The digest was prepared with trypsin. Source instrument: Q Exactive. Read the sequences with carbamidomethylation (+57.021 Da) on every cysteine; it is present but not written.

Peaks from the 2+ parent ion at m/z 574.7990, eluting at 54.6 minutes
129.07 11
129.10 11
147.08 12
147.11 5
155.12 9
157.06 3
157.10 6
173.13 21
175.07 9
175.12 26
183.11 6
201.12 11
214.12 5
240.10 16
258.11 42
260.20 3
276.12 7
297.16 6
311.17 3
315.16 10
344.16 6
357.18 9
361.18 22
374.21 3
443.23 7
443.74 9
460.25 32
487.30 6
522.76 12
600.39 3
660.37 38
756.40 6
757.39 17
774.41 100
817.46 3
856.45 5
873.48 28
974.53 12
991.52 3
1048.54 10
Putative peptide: SSTVNSIVGER
Chance of being right: 99%
Alternatives: none
Modified residues: none
Elemental formula: C46H81N15O19
Calculated mass: 1147.5833 Da
Share of listed intensity explained: 83%
Backbone bonds with an ion: 7 of 10
From protein: Translocase of chloroplast (SHCRBa_230_N09_R_230, A0A059Q197)
Protein positions: 51-61
Precursor neutral mass: 1147.583 Da
Order not shown by the fragments: S6-I7, G9-E10
Fragment ions:
129.07 11 n/a
129.10 11 internal VG-CO
147.08 12 a2
147.11 5 n/a
155.12 9 n/a
157.06 3 b2-H2O
157.10 6 internal VG
173.13 21 internal TV-CO
175.07 9 b2
175.12 26 y1
183.11 6 internal TV-H2O
201.12 11 internal TV
214.12 5 internal VN
240.10 16 n/a
258.11 42 b3-H2O
260.20 3 n/a
276.12 7 b3
297.16 6 internal TVN-H2O
311.17 3 n/a
315.16 10 internal TVN
344.16 6 y3-NH3
357.18 9 b4-H2O
361.18 22 y3
374.21 3 n/a
443.23 7 y4-NH3
443.74 9 n/a
460.25 32 y4
487.30 6 n/a
522.76 12 n/a
600.39 3 n/a
660.37 38 y6
756.40 6 y7-H2O
757.39 17 y7-NH3
774.41 100 y7
817.46 3 n/a
856.45 5 y8-NH3
873.48 28 y8
974.53 12 y9
991.52 3 n/a
1048.54 10 n/a